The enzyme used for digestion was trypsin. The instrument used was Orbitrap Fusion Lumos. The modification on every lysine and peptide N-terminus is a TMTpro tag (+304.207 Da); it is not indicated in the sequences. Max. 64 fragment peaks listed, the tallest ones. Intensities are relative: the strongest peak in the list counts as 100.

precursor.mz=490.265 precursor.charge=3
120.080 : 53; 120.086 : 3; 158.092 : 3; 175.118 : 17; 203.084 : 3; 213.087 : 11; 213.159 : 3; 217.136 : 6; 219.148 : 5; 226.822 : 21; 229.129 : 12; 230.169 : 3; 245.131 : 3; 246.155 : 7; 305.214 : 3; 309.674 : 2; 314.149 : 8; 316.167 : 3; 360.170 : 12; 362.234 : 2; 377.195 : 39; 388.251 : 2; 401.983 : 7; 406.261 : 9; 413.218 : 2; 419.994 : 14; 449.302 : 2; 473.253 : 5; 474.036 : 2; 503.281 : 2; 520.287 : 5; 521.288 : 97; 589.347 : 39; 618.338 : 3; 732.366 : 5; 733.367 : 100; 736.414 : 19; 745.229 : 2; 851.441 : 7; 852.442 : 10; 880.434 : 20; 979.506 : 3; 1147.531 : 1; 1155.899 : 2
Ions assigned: {"y1 +R": 175.118, "y2 +A": 246.155, "y3 +M": 377.195, "y5 +VI": 589.347, "y6 +F": 736.414, "y7 +D": 851.441, "b1 +T": 406.261, "b2 +D": 521.288, "b3 +P": 618.338, "b4 +D": 733.367, "b5 +F": 880.434, "b6 +V": 979.506, "y1-NH3": 158.092, "y2-NH3": 229.129, "y3-NH3": 360.170, "y4-NH3": 473.253, "b2-H2O": 503.281, "a5": 852.442, "int(MA)": 203.084, "int(DP)": 213.087, "int(VI)": 213.159, "int(IM-CO)": 217.136, "int(IM)": 245.131, "int(IMA)": 316.167, "imm. F": 120.080, "tag ion": 305.214}
Potential peptides:
1) TDPDFVIMAR | 0.99
Calculated monoisotopic mass: 1467.7716 Da | Share of listed intensity explained: 85% | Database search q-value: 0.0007 | Precursor neutral mass: 1467.773 Da | Order not shown by the fragments: none